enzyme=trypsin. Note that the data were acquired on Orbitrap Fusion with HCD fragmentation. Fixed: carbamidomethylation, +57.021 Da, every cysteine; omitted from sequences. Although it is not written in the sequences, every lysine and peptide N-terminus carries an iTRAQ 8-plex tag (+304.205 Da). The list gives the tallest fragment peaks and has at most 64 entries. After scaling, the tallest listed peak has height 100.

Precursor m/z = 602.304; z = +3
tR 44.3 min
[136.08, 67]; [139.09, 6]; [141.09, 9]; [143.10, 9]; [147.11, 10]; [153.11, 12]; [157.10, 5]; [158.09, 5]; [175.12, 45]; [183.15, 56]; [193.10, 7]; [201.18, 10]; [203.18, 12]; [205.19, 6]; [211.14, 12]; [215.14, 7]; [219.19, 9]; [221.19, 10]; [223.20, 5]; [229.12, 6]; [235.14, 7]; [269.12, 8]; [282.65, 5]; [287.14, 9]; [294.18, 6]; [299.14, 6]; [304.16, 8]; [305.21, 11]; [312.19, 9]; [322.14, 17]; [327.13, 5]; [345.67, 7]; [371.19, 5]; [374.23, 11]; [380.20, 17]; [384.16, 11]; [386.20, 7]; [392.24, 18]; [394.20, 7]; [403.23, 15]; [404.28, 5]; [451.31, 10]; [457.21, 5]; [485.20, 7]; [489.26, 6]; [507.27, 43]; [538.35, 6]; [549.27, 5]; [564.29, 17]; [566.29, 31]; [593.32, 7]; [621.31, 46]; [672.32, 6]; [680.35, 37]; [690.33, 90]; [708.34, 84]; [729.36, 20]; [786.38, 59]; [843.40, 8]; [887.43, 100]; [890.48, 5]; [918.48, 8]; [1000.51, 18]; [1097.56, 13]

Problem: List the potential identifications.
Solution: {"SDGGSPITGYYVER": "confident"}

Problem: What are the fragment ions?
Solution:
ion	m/z
y1	175.12
y2	304.16
y3	403.23
y4	566.29
y5	729.36
y6	786.38
y7	887.43
y8	1000.51
y9	1097.56
b1	392.24
b2	507.27
b3	564.29
b4	621.31
b5	708.34
b7	918.48
y1-NH3	158.09
y2-NH3	287.14
y3-NH3	386.20
y4-NH3	549.27
b2-H2O	489.26
b5-H2O	690.33
a4	593.32
a5	680.35
internal PI-CO	183.15
internal PI	211.14
internal IT	215.14
internal VE	229.12
internal PIT-H2O	294.18
internal YY-CO	299.14
internal PIT	312.19
internal TGY	322.14
internal YY	327.13
internal GYY	384.16
internal TGYY	485.20
immonium Y	136.08